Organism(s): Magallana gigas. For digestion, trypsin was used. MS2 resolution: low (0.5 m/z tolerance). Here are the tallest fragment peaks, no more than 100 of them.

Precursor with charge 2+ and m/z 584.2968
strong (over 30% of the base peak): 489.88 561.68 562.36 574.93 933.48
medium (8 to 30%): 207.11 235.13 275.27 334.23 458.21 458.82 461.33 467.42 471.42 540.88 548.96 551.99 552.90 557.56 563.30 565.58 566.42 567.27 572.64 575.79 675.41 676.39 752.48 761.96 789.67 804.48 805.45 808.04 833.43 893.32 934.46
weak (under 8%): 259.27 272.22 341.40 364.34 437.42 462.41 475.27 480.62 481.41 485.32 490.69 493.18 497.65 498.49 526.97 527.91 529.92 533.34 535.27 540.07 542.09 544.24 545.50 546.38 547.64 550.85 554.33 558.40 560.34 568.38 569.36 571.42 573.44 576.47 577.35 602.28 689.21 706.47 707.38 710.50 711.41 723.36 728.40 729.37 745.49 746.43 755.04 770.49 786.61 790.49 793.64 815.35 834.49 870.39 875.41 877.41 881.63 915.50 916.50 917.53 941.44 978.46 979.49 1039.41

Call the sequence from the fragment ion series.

Neutral mass 1166.579 Da (precursor m/z 584.2968, 2+).

y series (read from the C-terminus; start 19.018, water plus a proton):
y2 275.27: +256.25 = tentatively K/Q + K/Q
y ion 461.33: +186.06 = maybe W, or A + D, or E + G, or S + V; order not shown
y ion 562.36: +101.03 = T
y ion 675.41: +113.05 = L/I
y ion 804.48: +129.07 = E
y ion 933.48: +129.00 = E
Spacing between the final y ion and MH+: 234.11 = residues not identified by this step

Start at 1.007 (a proton) and follow the b series from the N-terminus:
b ion 235.13: +234.12 = residues not identified by this step
b ion 493.18: +258.05 = tentatively E + E
b ion 707.38: +214.20 = maybe D + V, or L/I + T; order not shown
b ion 893.32: +185.94 = maybe W, or A + D, or E + G, or S + V; order not shown
The gap from the last b ion to the whole peptide (MH+, less water) is 256.26, which corresponds to tentatively K/Q + K/Q

Partial sequence: [gap 234.12]EELT[gap 185.94][gap 256.25]. L stands for leucine or isoleucine, which have the same mass.

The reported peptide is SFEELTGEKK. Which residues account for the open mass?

234.12 Da is SF, whose residues add up to 234.100.
185.94 Da is GE, whose residues add up to 186.064.
256.25 Da is KK, whose residues add up to 256.190.
Total: 1166.582 Da calculated, 1166.579 Da from the precursor.

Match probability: 99%
Fragment ions: a2+ 207.11 | b2+ 235.13 | y2+ 275.27 | y4+ 461.33 | y4+ isotope 462.41 | y8++ 467.42 | b4-H2O+ 475.27 | b4+ 493.18 | y9++ 540.88 | y5+ 562.36 | y5+ isotope 563.30 | precursor-H2O++ 574.93 | y6+ 675.41 | y6+ isotope 676.39 | b6+ 707.38 | b7-H2O+ 746.43 | y7+ 804.48 | y7+ isotope 805.45 | b8-H2O+ 875.41 | b8+ 893.32 | y8-H2O+ 915.50 | y8+ 933.48 | y8+ isotope 934.46